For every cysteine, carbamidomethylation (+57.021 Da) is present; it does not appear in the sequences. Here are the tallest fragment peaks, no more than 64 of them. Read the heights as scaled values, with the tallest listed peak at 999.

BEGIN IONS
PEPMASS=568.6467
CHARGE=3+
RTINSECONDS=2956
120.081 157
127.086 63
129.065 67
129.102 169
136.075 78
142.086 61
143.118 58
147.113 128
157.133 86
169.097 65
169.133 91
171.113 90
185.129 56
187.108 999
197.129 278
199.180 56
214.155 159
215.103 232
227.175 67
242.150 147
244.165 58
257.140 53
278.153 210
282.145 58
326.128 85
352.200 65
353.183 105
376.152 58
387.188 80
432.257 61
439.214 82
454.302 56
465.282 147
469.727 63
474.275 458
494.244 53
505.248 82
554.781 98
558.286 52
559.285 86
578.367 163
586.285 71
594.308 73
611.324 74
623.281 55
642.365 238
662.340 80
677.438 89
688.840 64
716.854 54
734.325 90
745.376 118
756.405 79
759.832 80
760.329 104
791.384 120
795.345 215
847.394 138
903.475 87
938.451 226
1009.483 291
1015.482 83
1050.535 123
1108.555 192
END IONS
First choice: QIGALIVAFEEKEEK
Match confidence: 0.99
PTMs: none; Molecular formula: C77H126N18O25; Theoretical neutral mass: 1702.9142 Da; Precursor mass error: +2.4 ppm; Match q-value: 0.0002; Protein match: FAD dependent oxidoreductase (ANACAC_02731, B0MGL3); Protein positions: 84-98; Stretches of unproven order: Q1-I2, G3-L5, E11-E14
Annotated peaks: 120.081 [imm. F], 129.102 [y1-H2O], 147.113 [y1], 214.155 [a2], 242.150 [b2], 282.145 [b3-NH3], 352.200 [b4-H2O], 353.183 [b4-NH3], 387.188 [y3-H2O], 465.282 [b5-H2O], 469.727 [y7++], 505.248 [y8++], 554.781 [y9++], 578.367 [b6-H2O], 611.324 [y10++], 662.340 [y5], 677.438 [b7-H2O], 791.384 [y6], 938.451 [y7], 1009.483 [y8], 1108.555 [y9]

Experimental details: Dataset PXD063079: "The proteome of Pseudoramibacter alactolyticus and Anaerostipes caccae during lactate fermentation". The study covers Anaerostipes caccae and Pseudoramibacter alactolyticus. Proteomics of the chain-elongating bacteria Pseudoramibacter alactolyticus and Anaerostipes caccae grown on lactate with added acetate. For P. alactolyticus, the effect of leaving out acetate on the soluble proteome was also tested by comparing cultures grown on lactate with and without acetate. Conditions of this sample: material: cells; time: mid-exponential phase. Enzyme used for proteolysis: trypsin. Which instrument and fragmentation? Q Exactive and HCD.